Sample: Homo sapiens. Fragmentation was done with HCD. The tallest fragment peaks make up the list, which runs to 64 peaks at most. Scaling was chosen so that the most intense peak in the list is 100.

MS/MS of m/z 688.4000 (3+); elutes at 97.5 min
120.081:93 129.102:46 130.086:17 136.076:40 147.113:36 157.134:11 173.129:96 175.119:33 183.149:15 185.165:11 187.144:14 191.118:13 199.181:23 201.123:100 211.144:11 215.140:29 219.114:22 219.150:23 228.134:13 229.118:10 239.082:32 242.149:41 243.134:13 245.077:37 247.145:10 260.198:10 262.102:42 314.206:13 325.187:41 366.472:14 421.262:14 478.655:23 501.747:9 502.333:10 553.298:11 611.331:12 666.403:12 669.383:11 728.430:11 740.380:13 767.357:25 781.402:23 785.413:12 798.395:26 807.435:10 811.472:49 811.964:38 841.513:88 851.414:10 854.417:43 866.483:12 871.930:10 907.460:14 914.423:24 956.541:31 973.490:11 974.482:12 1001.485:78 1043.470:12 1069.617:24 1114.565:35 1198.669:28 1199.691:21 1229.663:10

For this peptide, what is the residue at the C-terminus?
Lysine, i.e. K.

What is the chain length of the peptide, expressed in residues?
The peptide is 18 residues long.

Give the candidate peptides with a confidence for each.
SLLQPLNVEIDPEIQKVK [0.99]

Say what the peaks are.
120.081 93 unassigned
129.102 46 y1-H2O
130.086 17 y1-NH3
136.076 40 unassigned
147.113 36 y1
157.134 11 unassigned
173.129 96 a2
175.119 33 unassigned
183.149 15 unassigned
185.165 11 unassigned
187.144 14 unassigned
191.118 13 unassigned
199.181 23 unassigned
201.123 100 b2
211.144 11 unassigned
215.140 29 unassigned
219.114 22 unassigned
219.150 23 unassigned
228.134 13 unassigned
229.118 10 unassigned
239.082 32 unassigned
242.149 41 unassigned
243.134 13 unassigned
245.077 37 unassigned
247.145 10 unassigned
260.198 10 unassigned
262.102 42 unassigned
314.206 13 b3
325.187 41 int. PLN
366.472 14 unassigned
421.262 14 y7++
478.655 23 unassigned
501.747 9 unassigned
502.333 10 y4
553.298 11 int. PLNVE
611.331 12 unassigned
666.403 12 unassigned
669.383 11 unassigned
728.430 11 unassigned
740.380 13 unassigned
767.357 25 unassigned
781.402 23 unassigned
785.413 12 unassigned
798.395 26 unassigned
807.435 10 unassigned
811.472 49 y14++
811.964 38 unassigned
841.513 88 y7
851.414 10 unassigned
854.417 43 unassigned
866.483 12 y15-H2O++
871.930 10 unassigned
907.460 14 unassigned
914.423 24 unassigned
956.541 31 y8
973.490 11 unassigned
974.482 12 unassigned
1001.485 78 unassigned
1043.470 12 unassigned
1069.617 24 y9
1114.565 35 unassigned
1198.669 28 y10
1199.691 21 unassigned
1229.663 10 unassigned

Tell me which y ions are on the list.
y1, y4, y7, y8, y9, y10 and y14.